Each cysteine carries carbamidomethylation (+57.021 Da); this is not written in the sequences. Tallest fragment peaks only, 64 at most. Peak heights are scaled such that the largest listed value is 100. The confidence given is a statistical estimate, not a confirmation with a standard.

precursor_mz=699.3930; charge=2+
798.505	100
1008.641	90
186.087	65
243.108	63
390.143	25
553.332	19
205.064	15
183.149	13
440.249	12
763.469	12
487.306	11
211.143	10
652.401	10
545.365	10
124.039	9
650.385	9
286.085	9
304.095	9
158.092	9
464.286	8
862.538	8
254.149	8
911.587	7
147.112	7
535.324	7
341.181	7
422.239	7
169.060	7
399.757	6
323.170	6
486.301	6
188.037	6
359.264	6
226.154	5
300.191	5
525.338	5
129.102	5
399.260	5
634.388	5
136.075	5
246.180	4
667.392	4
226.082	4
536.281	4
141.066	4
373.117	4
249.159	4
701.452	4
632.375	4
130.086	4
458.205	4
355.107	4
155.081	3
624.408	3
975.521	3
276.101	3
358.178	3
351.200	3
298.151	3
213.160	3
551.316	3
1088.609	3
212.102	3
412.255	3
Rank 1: NAGM[Oxidation]PLPGVSVLVK (prob. 0.99)
Modified residues: oxidation on M4 | Chemical formula: C62H108N16O18S | Explained intensity: 77% | Bond coverage: 10 of 13 | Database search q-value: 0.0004 | Observed mass: 1396.771 Da | Specificity: one end was not made by the enzyme | Stretches of unproven order: N1-A2, G8-V9, S10-V11
Peak annotations:
y1-18 129.102
y1-17 130.086
y1 147.112
internal PG 155.081
a2 158.092
b2-17 169.060
internal PL-28 183.149
b2 186.087
internal GM[Oxidation] 205.064
internal PL 211.143
internal VL 213.160
b3-17 226.082
b3 243.108
y2 246.180
internal PGV 254.149
internal AGM[Oxidation] 276.101
internal SVL 300.191
internal PGVS 341.181
internal M[Oxidation]PL 358.178
y3 359.264
b4-17 373.117
b4 390.143
internal VSVL 399.260
y8^2 399.757
internal PGVSV 440.249
internal PLPGV 464.286
b6-64 536.281
y5 545.365
internal PLPGVS 551.316
internal PGVSVL 553.332
p-64^2 667.392
y7 701.452
y8 798.505
y9 911.587
b11-64 975.521
y10 1008.641
b12-64 1088.609

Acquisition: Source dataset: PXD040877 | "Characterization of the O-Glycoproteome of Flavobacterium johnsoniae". The sample originates from Flavobacterium johnsoniae UW101. Conditions of this sample: strain: UW101; extract: SDS-PAGE gel bands, trypsin digest. Digestion of the proteins employed trypsin. Measurements were performed with Orbitrap Fusion Lumos as the instrument.